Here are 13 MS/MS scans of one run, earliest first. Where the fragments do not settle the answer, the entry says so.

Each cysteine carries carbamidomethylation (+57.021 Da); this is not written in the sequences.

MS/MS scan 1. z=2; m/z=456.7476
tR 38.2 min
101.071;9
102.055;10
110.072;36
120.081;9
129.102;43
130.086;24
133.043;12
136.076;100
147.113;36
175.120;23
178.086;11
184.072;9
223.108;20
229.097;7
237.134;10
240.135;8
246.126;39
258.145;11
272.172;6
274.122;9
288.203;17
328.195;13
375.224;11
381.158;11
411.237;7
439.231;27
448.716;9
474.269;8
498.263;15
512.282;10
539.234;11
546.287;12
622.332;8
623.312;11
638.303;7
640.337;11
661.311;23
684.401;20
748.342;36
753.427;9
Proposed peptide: NNPITTPR (toss-up, 50%) or another sequence or form (toss-up, 50%)
Peak labels: 175.120 -> y1, 272.172 -> y2, 474.269 -> y4, 684.401 -> y6, 229.097 -> b2, 439.231 -> b4, 623.312 -> b6-H2O, 411.237 -> a4

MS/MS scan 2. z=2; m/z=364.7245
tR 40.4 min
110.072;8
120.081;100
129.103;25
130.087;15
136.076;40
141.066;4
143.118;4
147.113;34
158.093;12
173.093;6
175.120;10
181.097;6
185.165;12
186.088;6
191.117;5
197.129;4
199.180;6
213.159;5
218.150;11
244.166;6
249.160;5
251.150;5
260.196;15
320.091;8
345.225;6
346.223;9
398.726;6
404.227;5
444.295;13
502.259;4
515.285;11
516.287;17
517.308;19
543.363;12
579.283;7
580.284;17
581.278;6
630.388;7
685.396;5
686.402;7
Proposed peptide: NAVVLGR (toss-up, 60%) or another sequence or form (toss-up, 40%)
Peak labels: 175.120 -> y1, 345.225 -> y3, 444.295 -> y4, 543.363 -> y5, 186.088 -> b2, 158.093 -> a2

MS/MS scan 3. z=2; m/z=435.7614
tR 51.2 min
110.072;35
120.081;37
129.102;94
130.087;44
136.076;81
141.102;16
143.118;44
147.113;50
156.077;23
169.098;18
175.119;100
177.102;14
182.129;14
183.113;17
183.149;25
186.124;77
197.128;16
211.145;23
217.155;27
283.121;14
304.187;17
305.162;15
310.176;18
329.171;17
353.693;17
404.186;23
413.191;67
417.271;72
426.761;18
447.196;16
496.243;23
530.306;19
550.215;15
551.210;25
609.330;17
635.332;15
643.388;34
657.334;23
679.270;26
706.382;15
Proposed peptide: QVLQLNR (toss-up, 55%) or another sequence or form (toss-up, 45%)
Peak labels: 175.119 -> y1, 530.306 -> y4, 643.388 -> y5, 426.761 -> precursor-H2O 2+

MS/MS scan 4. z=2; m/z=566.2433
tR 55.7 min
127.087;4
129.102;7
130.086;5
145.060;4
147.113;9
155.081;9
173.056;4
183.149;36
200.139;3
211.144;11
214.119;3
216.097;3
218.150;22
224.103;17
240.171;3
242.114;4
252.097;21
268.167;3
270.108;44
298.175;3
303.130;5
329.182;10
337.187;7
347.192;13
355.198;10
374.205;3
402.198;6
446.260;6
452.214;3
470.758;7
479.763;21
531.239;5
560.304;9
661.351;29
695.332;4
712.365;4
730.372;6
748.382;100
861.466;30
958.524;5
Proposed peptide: unknown
Several fragments fit a peptide of similar m/z: DGPLSTNVEAK (2+), giving 147.113 -> y1, 173.056 -> b2, 218.150 -> y2, 270.108 -> b3, 347.192 -> y3, 446.260 -> y4, 560.304 -> y5, 661.351 -> y6, 748.382 -> y7, 861.466 -> y8, 958.524 -> y9

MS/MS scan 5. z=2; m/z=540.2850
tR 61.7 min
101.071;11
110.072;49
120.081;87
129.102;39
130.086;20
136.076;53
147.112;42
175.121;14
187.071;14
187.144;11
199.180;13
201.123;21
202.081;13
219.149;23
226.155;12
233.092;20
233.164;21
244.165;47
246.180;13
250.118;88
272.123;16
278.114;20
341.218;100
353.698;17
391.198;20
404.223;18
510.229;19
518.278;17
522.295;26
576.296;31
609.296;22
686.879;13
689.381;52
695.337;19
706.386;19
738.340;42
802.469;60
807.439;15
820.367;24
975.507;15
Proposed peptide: NYLINSEVK (likely, 75%) or another sequence or form (long shot, 25%)
Peak labels: 147.112 -> y1, 246.180 -> y2, 576.296 -> y5, 689.381 -> y6, 802.469 -> y7, 278.114 -> b2, 391.198 -> b3, 129.102 -> y1-H2O, 130.086 -> y1-NH3, 250.118 -> a2, 341.218 -> internal LIN, 136.076 -> immonium Y

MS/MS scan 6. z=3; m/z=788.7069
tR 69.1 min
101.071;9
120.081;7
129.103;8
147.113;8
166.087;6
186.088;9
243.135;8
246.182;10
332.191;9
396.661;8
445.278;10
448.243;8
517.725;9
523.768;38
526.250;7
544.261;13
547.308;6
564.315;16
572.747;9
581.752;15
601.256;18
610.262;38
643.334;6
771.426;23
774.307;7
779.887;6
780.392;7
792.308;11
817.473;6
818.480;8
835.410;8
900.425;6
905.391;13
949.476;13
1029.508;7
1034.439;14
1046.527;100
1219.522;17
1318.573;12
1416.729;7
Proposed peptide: no peptide assigned

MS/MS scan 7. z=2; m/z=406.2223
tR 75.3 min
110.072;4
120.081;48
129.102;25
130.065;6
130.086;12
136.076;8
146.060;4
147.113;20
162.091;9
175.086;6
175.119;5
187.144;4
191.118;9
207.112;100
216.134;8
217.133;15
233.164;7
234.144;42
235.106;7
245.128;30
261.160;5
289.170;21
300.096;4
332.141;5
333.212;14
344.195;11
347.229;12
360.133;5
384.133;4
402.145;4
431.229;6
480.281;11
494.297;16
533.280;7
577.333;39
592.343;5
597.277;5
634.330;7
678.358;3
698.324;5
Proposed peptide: SFPFVSK (very likely, 90%)
Modified residues: none
Precursor error: +3.0 ppm
Intensity explained: 73%
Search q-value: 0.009
Peak labels: 147.113 -> y1, 234.144 -> y2, 333.212 -> y3, 480.281 -> y4, 577.333 -> y5, 289.170 -> y5 2+, 235.106 -> b2, 129.102 -> y1-H2O, 130.086 -> y1-NH3, 216.134 -> y2-H2O, 207.112 -> a2, 217.133 -> internal FP-CO, 245.128 -> internal FP, 344.195 -> internal PFV, 431.229 -> internal PFVS, 120.081 -> immonium F

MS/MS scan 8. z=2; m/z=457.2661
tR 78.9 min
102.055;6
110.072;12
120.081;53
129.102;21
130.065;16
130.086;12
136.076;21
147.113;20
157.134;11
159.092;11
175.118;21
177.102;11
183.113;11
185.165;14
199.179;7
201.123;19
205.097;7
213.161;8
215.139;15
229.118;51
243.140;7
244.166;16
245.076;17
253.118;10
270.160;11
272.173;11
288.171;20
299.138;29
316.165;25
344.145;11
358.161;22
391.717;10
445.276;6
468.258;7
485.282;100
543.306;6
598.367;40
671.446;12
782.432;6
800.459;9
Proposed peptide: unidentified

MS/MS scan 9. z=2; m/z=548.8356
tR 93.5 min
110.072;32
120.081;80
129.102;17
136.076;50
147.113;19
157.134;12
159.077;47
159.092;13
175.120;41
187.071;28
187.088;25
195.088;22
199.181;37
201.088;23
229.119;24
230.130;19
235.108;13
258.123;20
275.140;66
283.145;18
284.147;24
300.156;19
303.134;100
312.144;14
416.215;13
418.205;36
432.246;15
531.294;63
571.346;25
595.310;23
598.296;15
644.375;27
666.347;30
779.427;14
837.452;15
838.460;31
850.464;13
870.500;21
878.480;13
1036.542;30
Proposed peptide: LLDAIPEVVK (toss-up, 55%) or another sequence or form (toss-up, 45%)
Peak labels: 147.113 -> y1, 571.346 -> y5, 870.500 -> y8, 129.102 -> y1-H2O, 199.181 -> a2

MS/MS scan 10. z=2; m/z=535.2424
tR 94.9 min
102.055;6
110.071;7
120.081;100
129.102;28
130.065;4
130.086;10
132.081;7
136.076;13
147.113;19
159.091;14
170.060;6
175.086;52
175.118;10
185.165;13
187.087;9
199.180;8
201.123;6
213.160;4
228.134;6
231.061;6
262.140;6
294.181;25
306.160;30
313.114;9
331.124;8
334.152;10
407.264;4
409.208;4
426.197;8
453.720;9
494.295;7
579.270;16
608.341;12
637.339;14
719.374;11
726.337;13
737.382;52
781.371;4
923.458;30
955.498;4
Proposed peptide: DDLFFCPR (likely, 75%) or another sequence or form (long shot, 25%)
Peak labels: 175.118 -> y1, 579.270 -> y4, 726.337 -> y5, 231.061 -> b2, 120.081 -> immonium F

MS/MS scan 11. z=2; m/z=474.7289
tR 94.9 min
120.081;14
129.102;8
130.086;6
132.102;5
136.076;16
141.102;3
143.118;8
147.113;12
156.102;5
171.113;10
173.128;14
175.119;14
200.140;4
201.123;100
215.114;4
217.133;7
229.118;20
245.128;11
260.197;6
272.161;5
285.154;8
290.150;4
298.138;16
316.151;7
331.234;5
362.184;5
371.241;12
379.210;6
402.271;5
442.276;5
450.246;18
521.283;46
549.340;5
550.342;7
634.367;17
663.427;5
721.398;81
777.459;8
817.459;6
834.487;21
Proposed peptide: unknown

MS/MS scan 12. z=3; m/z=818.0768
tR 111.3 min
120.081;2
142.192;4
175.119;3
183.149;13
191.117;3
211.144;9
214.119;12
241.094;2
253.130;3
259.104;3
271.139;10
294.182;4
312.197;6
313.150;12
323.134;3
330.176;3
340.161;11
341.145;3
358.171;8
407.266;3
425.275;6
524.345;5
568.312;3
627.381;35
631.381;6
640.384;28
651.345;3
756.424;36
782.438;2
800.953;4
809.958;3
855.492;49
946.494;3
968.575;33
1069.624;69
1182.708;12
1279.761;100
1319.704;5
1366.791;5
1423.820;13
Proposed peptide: no peptide assigned

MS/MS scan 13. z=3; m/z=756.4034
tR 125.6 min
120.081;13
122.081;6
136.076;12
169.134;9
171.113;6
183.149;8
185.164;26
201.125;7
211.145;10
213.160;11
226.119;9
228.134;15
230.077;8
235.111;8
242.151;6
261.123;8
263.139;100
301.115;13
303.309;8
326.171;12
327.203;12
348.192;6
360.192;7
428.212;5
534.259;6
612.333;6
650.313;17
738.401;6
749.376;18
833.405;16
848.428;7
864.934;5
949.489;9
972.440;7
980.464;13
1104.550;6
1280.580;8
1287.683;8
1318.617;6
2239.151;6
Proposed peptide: unassigned

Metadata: Proteolytic enzyme: trypsin. Which fragmentation method? HCD.